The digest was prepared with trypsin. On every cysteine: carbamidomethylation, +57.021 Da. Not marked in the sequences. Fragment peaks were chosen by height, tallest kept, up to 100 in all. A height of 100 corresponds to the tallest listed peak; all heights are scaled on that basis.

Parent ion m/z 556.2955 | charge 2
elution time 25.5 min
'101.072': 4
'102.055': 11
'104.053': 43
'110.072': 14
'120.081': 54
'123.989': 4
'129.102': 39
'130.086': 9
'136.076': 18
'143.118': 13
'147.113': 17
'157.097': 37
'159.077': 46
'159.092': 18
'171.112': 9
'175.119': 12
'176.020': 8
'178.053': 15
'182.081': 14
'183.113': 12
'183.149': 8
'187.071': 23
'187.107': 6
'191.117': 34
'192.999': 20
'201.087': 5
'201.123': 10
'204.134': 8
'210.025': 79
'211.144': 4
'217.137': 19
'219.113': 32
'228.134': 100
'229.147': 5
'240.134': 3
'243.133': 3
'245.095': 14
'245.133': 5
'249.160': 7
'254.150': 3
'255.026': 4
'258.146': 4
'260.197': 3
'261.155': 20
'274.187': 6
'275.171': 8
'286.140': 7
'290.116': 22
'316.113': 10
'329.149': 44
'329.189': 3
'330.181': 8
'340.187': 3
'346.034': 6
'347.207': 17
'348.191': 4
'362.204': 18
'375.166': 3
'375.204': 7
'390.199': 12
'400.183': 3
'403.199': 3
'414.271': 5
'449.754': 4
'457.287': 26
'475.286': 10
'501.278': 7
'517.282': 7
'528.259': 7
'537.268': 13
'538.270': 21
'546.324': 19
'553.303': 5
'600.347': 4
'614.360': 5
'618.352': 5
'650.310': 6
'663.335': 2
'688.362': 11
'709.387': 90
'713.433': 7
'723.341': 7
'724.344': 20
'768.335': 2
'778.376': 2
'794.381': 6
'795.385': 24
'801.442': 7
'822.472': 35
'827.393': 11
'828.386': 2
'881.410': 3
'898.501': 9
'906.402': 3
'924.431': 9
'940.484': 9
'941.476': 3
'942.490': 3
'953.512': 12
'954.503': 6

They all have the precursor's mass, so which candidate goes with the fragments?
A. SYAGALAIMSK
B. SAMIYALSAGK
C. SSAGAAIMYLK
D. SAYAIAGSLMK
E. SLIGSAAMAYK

B
How many b and y ions match? 1 for A, 12 for B, 2 for C, 3 for D and 3 for E.

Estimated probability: 0.99
Identified fragments: 147.113 -> y(1), 204.134 -> y(2), 275.171 -> y(3), 362.204 -> y(4), 475.286 -> y(5), 546.324 -> y(6), 709.387 -> y(7), 822.472 -> y(8), 953.512 -> y(9), 159.077 -> b(2), 290.116 -> b(3), 403.199 -> b(4), 129.102 -> y(1)-H2O, 130.086 -> y(1)-NH3, 187.107 -> y(2)-NH3, 258.146 -> y(3)-NH3, 375.204 -> a(4), 348.191 -> internal-IYA, 104.053 -> immonium M, 136.076 -> immonium Y